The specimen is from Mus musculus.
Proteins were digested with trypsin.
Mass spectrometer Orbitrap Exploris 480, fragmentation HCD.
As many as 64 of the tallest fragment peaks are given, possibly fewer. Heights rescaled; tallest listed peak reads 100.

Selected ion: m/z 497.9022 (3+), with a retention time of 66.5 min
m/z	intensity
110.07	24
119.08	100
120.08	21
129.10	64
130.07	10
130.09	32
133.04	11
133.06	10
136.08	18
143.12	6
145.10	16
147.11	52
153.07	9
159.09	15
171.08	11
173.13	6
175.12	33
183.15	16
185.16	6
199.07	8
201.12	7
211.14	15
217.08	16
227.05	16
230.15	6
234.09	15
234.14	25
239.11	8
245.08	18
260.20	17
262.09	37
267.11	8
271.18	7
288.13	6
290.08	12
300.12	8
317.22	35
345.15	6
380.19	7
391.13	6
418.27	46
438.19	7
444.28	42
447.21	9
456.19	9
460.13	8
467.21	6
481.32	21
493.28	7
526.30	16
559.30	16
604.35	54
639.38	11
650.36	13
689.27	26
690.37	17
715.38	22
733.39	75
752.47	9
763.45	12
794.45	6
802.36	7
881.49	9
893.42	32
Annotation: 147.11 -> y1 +K, 234.14 -> y2 +S, 444.28 -> y4 +PI, 559.30 -> y5 +D, 230.15 -> b2 +TK, 689.27 -> b6, 802.36 -> b7 +I, 129.10 -> y1-H2O, 130.09 -> y1-NH3
Peptide call: TKNDDDIMDPISK
Conf.: 99%
Close rivals: none
Molecular formula: C61H102N16O25S; Monoisotopic mass: 1490.6923 Da; Matched intensity: 22%; Bond coverage: 7 of 12; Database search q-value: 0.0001; Source protein: Serine/threonine-protein phosphatase 4 regulatory subunit 3A (Ppp4r3a, Q6P2K6); Observed mass: 1490.685 Da; Order taken from the database: T1-K2, N3-D6, P10-I11
Looks chimeric with: TC(+57.02)EWTGLK [z=2] - 260.20 -> y2, 262.09 -> b2, 317.22 -> y3, 391.13 -> b3, 418.27 -> y4, 604.35 -> y5, 733.39 -> y6, 893.42 -> y7